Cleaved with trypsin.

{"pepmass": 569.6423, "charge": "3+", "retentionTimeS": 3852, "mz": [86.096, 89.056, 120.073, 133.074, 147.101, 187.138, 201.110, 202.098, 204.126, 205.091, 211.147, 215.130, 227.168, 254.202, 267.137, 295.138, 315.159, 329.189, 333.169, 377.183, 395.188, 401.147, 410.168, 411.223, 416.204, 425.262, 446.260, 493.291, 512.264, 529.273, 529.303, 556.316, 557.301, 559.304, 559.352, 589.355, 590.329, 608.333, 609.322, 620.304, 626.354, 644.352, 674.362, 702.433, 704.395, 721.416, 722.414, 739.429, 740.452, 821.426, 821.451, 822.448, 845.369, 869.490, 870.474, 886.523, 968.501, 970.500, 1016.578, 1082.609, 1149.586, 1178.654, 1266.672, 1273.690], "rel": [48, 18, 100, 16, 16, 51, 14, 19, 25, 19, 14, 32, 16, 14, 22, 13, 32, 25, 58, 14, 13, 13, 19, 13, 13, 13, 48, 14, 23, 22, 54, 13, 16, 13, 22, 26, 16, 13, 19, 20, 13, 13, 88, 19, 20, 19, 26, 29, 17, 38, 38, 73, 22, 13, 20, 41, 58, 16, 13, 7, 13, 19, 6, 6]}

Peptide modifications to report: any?
No modification to report.

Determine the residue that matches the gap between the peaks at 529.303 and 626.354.
The residue mass of proline (P) is 97.053, which matches the gap of 97.051.

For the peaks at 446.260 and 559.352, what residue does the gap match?
With a residue mass of 113.084, leucine or isoleucine (L/I) matches the gap of 113.092.

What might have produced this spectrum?
TLLNSPLFFDILEGK (prob. 99%)

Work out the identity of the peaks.
86.096	Imm-L/I
411.223	y(7)(2+)
446.260	y(4)
512.264	b(5)-NH3
529.303	b(5)
559.352	y(5)
608.333	b(6)-H2O
609.322	b(6)-NH3
620.304	int PLFFD
626.354	b(6)
674.362	y(6)
721.416	b(7)-H2O
722.414	b(7)-NH3
739.429	b(7)
821.451	y(7)
869.490	b(8)-NH3
968.501	y(8)
1178.654	y(10)

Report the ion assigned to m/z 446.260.
The peak at m/z 446.260 is y(4): the last 4 residues (LEGK), charge 1+.

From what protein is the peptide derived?
Heat-inducible transcription repressor HrcA (hrcA, Q9ZMW2, Helicobacter pylori), residues 199 to 213.